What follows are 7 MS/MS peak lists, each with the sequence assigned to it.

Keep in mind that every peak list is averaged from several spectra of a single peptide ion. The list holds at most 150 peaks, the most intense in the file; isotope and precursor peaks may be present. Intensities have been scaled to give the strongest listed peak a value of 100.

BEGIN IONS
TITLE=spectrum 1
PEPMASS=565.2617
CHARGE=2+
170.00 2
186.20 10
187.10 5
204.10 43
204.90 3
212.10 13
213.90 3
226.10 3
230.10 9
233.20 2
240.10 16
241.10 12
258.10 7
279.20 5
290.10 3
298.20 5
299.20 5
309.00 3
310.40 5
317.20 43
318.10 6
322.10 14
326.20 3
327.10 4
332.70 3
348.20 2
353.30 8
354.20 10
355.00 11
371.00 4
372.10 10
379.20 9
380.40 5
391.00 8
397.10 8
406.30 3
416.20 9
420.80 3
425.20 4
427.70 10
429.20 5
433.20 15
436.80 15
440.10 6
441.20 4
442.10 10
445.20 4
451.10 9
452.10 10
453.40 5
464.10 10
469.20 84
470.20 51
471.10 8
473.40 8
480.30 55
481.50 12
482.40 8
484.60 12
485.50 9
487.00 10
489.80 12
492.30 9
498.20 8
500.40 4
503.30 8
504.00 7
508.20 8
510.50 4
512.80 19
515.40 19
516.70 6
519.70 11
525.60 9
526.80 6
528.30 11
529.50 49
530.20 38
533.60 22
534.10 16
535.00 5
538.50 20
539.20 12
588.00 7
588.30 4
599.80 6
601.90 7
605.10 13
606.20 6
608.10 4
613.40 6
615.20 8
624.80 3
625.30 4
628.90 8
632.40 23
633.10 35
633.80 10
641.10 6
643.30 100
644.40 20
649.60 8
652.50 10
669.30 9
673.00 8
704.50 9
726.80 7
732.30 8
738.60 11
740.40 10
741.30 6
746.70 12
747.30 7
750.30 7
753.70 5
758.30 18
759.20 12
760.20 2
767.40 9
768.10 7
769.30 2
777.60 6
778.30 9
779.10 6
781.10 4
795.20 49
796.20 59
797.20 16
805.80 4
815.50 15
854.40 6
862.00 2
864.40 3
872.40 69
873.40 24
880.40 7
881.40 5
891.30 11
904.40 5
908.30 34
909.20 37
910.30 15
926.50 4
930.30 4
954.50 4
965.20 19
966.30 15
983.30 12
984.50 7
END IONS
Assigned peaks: 643.30 y5+, 872.40 y8+, 480.30 y4+, 204.10 y2+, 317.20 y3+, 873.40 y8+ iso1, 644.40 y5+ iso1, 758.30 y6+, 240.10 b2-H2O+, 815.50 y7+, 436.80 y8++, 983.30 b9+, 354.20 b4-H2O+, 372.10 b4+, 230.10 a2+, 258.10 b2+, 854.40 y8-H2O+
Likeliest peptide: QEGGDYYLGK (0.99)
Mods: none; Calculated mass: 1128.5088 Da; Protein: Ribonucleoside-diphosphate reductase small chain (suc22, P36603); Residues: 50-59; Taxon: Schizosaccharomyces pombe

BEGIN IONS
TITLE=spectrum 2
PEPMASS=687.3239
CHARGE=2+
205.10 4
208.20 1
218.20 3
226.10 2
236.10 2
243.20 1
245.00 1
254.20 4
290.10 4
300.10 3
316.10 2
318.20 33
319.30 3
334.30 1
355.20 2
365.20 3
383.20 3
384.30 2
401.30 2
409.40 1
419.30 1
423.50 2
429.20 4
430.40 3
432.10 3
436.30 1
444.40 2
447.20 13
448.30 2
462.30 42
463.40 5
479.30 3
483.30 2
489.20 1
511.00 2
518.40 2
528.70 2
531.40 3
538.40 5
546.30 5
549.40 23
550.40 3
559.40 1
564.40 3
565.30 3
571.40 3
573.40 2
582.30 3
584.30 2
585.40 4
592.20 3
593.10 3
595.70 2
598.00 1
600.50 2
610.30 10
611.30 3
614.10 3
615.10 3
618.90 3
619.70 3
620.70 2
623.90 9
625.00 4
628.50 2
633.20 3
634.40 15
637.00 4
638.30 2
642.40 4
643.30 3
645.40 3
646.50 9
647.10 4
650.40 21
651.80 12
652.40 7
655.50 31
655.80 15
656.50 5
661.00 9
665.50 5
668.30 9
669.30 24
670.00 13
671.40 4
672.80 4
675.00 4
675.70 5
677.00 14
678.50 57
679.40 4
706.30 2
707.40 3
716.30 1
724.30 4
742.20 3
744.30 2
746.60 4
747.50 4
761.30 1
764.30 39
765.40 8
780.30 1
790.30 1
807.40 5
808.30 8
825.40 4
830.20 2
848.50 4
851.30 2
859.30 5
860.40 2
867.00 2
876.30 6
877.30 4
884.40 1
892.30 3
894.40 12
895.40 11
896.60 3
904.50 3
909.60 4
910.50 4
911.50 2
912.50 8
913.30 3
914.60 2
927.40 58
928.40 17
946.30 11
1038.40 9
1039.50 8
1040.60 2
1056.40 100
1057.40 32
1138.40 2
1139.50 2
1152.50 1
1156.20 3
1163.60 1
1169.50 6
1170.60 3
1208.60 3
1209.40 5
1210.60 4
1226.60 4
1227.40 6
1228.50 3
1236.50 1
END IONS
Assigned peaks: 1056.40 y9+, 927.40 y8+, 678.50 prec-H2O++, 462.30 y4+, 764.30 y7+, 318.20 b3+, 1057.40 y9+ iso1, 549.40 y5+, 650.40 y6+, 928.40 y8+ iso1, 447.20 b4+, 894.40 b8-H2O+, 610.30 b5+, 765.40 y7+ iso1, 912.50 b8+, 808.30 b7-NH3+, 807.40 b7-H2O+, 463.40 y4+ iso1, 825.40 b7+, 205.10 b2+, 910.50 y8-NH3+, 290.10 a3+, 724.30 b6+, 1226.60 y11+, 429.20 b4-H2O+, 582.30 a5+, 550.40 y5+ iso1, 1208.60 y11-H2O+, 218.20 y2+, 300.10 b3-H2O+, 592.20 b5-H2O+, 611.30 b5+ iso1, 365.20 y3+, 1139.50 b10-NH3+, 911.50 y8-NH3+ iso1, 448.30 b4+ iso1
Likeliest peptide: M(ox)GIEYNTSPFAK (0.99)
Mods: oxidation on M1; Calculated mass: 1372.6333 Da; Protein: DNA-directed RNA polymerase I subunit rpa1 (rpa1, P15398); Residues: 1624-1635; Taxon: Schizosaccharomyces pombe

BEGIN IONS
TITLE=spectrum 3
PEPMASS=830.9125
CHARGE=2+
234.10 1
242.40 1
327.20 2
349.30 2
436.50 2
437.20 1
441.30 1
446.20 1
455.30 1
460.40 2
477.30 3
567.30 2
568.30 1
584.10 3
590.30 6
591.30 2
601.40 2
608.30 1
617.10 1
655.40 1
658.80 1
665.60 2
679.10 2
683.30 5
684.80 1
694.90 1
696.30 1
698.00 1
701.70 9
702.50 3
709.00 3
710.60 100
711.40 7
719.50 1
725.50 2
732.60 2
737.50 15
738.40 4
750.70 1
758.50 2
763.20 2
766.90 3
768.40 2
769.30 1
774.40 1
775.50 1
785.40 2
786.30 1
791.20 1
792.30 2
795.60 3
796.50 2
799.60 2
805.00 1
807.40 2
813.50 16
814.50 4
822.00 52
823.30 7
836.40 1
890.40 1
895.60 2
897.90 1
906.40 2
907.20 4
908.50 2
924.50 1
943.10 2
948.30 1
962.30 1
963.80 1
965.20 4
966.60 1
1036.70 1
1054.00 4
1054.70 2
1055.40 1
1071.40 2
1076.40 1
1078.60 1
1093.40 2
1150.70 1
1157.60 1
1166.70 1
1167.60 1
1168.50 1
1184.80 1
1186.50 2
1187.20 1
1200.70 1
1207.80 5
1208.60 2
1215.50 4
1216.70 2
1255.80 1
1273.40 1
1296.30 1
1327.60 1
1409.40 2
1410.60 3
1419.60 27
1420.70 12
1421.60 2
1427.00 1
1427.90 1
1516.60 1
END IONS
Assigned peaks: 710.60 y12++, 822.00 prec-H2O++, 1419.60 y12+, 737.50 y6+, 1420.70 y12+ iso1, 701.70 y12-H2O++, 590.30 y5+, 1207.80 y10+, 738.40 y6+ iso1, 477.30 y4+, 1410.60 b12-NH3+, 766.90 y13++, 1093.40 y9+, 591.30 y5+ iso1
Likeliest peptide: QIPDNQEVFLQDSK (0.99)
Mods: none; Calculated mass: 1659.8104 Da; Protein: Nuclear import protein mog1 (mog1, O75002); Residues: 25-38; Taxon: Schizosaccharomyces pombe

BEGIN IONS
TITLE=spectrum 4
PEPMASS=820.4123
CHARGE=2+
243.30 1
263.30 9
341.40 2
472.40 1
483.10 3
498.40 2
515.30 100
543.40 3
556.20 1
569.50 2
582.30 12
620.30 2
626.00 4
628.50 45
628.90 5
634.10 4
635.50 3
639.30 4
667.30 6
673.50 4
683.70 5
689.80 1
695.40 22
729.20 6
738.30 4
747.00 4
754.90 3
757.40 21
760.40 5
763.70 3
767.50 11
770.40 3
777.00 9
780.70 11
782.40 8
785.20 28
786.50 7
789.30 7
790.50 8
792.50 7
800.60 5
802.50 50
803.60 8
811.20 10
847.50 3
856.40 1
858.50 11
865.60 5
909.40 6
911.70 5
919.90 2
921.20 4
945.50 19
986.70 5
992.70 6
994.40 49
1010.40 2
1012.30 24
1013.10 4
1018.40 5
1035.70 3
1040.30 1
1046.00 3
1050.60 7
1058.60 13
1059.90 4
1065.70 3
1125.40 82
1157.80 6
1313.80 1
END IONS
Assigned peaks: 515.30 y4+, 628.50 y5+, 695.40 b6+, 757.40 y6+, 945.50 y8+, 1058.60 y9+, 582.30 b5+, 858.50 y7+, 811.20 prec-H2O++, 782.40 b7+, 667.30 a6+, 865.60 b8-H2O+, 483.10 b4+
Likeliest peptide: Q(pyro)IEEVLSTELPQDR (0.99)
Mods: cyclisation to pyroglutamate on Q1; Calculated mass: 1638.8101 Da; Protein: Pre-mRNA-splicing factor brr2 (brr2, Q9UT24); Residues: 185-198; Taxon: Schizosaccharomyces pombe

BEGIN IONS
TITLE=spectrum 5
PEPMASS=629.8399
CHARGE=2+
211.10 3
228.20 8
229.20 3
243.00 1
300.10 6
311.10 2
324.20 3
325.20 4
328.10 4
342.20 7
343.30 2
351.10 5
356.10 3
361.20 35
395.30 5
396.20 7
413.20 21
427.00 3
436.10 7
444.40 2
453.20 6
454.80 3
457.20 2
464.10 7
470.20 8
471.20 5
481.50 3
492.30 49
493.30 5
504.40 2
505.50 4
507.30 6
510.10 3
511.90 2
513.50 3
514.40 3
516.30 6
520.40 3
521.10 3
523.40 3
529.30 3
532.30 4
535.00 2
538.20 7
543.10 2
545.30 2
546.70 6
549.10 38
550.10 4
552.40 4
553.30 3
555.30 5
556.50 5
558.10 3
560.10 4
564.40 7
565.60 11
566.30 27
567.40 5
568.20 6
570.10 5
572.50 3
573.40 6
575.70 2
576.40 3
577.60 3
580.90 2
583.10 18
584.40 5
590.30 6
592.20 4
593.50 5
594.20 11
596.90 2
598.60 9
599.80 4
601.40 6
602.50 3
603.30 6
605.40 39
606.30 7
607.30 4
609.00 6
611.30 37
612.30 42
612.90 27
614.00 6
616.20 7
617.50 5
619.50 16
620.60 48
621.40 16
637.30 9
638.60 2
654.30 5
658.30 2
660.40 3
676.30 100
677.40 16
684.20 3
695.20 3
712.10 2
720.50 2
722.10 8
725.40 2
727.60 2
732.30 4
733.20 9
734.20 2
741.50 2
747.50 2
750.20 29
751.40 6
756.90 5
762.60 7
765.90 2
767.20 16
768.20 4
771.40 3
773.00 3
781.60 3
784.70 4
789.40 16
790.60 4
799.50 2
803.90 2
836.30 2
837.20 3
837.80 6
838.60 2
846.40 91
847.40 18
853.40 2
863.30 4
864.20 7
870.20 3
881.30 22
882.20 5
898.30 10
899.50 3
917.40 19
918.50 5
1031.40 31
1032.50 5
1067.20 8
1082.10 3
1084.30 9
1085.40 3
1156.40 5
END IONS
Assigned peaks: 676.30 y5+, 846.40 y7+, 492.30 y3+, 620.60 prec-H2O++, 605.40 y4+, 361.20 y2+, 1031.40 y9+, 566.30 b6-NH3+, 881.30 b9-NH3+, 413.20 b4+, 917.40 y8+, 847.40 y7+ iso1, 583.10 b6+, 767.20 b8+, 677.40 y5+ iso1, 789.40 y6+, 898.30 b9+, 1084.30 b10+, 637.30 b7-NH3+, 228.20 b2+, 470.20 b5+, 396.20 b4-NH3+, 606.30 y4+ iso1, 342.20 b3+, 453.20 b5-NH3+, 493.30 y3+ iso1, 1032.50 y9+ iso1, 882.20 b9-NH3+ iso1, 918.50 y8+ iso1, 567.40 b6-NH3+ iso1, 654.30 b7+, 768.20 b8+ iso1, 790.60 y6+ iso1, 324.20 b3-H2O+, 1085.40 b10+ iso1, 211.10 b2-NH3+
Likeliest peptide: LNNAGIALMWR (0.99)
Mods: none; Calculated mass: 1257.6652 Da; Protein: 6-phosphogluconate dehydrogenase, decarboxylating (SPBC660.16, P78812); Residues: 355-365; Taxon: Schizosaccharomyces pombe

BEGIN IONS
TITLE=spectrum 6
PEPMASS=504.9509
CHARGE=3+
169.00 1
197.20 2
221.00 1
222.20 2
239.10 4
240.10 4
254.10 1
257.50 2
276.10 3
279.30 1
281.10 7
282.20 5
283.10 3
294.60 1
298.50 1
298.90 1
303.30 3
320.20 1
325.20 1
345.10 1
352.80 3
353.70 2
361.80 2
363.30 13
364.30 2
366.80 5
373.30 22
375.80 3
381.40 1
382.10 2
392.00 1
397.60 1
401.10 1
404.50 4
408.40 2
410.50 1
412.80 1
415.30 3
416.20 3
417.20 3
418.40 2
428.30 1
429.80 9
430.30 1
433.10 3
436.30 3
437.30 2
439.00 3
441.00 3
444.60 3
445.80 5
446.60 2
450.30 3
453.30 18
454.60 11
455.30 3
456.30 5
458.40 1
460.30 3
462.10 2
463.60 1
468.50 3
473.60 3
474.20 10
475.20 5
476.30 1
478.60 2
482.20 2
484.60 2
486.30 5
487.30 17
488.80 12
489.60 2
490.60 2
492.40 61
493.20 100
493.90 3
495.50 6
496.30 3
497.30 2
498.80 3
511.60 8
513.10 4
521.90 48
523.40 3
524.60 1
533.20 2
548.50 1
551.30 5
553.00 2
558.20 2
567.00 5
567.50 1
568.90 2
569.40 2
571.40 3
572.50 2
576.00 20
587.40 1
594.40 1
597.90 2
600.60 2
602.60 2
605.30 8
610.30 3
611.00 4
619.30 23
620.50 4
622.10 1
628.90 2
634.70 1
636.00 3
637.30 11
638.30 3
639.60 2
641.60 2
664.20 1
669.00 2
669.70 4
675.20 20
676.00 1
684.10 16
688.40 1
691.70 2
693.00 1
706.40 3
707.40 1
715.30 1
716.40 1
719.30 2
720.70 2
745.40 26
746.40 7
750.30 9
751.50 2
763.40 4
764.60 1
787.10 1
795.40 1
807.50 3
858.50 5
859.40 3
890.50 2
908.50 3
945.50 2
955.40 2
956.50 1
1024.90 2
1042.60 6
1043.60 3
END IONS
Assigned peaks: 492.40 y4+, 521.90 y10-H2O++, 745.40 y7-H2O+, 619.30 b12++ or b6-H2O+, 373.30 y7-H2O++, 576.00 b11++, 453.30 b4+, 684.10 y13-H2O++, 363.30 y3+, 454.60 b9++, 637.30 b6+, 474.20 y4-H2O+, 750.30 b7+, 429.80 y8-H2O++, 511.60 b10++, 605.30 y5+, 746.40 y7-H2O+ iso1, 763.40 y7+, 276.10 y2+, 908.50 b9+, 638.30 b6+ iso1, 706.40 y6+, 807.50 b8+, 364.30 y3+ iso1, 707.40 y6+ iso1, 764.60 y7+ iso1
Likeliest peptide: KQPVPSLGTIESTR (0.99)
Mods: none; Calculated mass: 1511.8308 Da; Protein: Zuotin (zuo1, Q9Y7I8); Residues: 200-213; Taxon: Schizosaccharomyces pombe

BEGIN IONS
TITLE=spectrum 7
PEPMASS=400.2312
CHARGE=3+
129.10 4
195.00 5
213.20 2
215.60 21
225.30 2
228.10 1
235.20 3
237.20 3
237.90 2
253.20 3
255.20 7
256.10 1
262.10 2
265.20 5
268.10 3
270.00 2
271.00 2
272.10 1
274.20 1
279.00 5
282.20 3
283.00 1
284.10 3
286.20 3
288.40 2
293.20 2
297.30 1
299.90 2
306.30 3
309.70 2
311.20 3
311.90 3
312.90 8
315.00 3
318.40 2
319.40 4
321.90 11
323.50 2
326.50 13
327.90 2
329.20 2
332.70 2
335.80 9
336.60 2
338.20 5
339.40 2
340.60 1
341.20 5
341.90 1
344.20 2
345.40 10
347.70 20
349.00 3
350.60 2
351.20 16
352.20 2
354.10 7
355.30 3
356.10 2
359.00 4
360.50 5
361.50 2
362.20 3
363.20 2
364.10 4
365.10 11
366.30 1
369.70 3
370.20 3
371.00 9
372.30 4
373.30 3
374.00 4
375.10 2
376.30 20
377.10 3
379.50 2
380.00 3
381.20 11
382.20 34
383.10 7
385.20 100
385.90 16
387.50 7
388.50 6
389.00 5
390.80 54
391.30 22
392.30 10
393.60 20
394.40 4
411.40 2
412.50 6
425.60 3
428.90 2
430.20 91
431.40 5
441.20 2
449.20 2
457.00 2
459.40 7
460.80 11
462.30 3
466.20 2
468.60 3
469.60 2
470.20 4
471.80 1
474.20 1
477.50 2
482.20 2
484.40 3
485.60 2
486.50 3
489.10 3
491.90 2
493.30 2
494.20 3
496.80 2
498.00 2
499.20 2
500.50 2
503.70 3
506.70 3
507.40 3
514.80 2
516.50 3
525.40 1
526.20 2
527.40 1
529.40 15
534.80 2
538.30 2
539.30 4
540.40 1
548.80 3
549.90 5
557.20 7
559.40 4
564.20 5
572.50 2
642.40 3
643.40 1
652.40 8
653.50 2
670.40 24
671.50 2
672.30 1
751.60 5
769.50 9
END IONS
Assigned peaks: 385.20 b7++, 430.20 y4+, 382.20 b3-NH3+, 670.40 b6+, 215.60 y4++, 376.30 b7-H2O++, 529.40 y5+, 365.10 y7++, 381.20 b3-H2O+, 321.90 y6++, 769.50 b7+, 335.80 b6++, 312.90 y6-H2O++, 383.10 b3-NH3+ iso1, 431.40 y4+ iso1, 470.20 b4+, 286.20 b2+, 642.40 y6+, 671.50 b6+ iso1, 643.40 y6+ iso1
Likeliest peptide: RELASLVPADK (0.98)
Mods: none; Calculated mass: 1197.6717 Da; Protein: Sulfide:quinone oxidoreductase, mitochondrial (hmt2, O94284); Residues: 101-111; Taxon: Schizosaccharomyces pombe

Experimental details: organism=Schizosaccharomyces pombe. For these spectra the fragmentation method was CID. MS2 resolution: low (0.5 m/z tolerance).